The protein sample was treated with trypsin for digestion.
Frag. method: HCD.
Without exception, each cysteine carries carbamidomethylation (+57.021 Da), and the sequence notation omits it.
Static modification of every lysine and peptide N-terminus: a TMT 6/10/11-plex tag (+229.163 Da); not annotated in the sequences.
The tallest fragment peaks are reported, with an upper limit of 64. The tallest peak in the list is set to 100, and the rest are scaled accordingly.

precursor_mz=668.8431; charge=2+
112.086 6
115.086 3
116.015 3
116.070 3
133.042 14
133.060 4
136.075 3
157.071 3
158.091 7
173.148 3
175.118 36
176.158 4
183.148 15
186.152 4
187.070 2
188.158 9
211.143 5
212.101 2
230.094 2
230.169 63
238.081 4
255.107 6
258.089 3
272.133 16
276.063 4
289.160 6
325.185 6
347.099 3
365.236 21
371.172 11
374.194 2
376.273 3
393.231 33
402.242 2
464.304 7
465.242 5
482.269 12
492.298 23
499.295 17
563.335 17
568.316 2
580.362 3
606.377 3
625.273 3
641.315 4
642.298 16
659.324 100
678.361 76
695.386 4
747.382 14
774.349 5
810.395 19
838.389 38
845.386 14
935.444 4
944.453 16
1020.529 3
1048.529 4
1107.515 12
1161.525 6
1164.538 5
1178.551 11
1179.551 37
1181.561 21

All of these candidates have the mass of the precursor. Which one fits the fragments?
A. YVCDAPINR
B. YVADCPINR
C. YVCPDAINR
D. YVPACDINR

B
Matches (b and y ions) = 11 for A, 15 for B, 9 for C and 9 for D.

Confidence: very high
Peak annotations:
* 659.324 = y5
* 678.361 = b4
* 230.169 = cleaved tag
* 838.389 = b5
* 175.118 = y1
* 393.231 = b1
* 492.298 = b2
* 365.236 = a1
* 810.395 = a5
* 563.335 = b3
* 499.295 = y4
* 642.298 = y5-NH3
* 272.133 = y2-NH3
* 944.453 = y8
* 183.148 = internal-PI-CO
* 133.042 = C(cam) immonium
* 845.386 = y7
* 482.269 = y4-NH3
* 371.172 = internal-CPI
* 158.091 = y1-NH3
* 464.304 = a2
* 112.086 = R-NH3 immonium
* 325.185 = internal-PIN
* 289.160 = y2
* 774.349 = y6
* 211.143 = internal-PI
* 276.063 = internal-DC
* 1048.529 = b7
* 935.444 = b6
* 347.099 = internal-ADC
* 258.089 = internal-CP
* 136.075 = Y immonium
* 1020.529 = a7
* 402.242 = y3
* 230.094 = internal-CP-CO
* 187.070 = internal-AD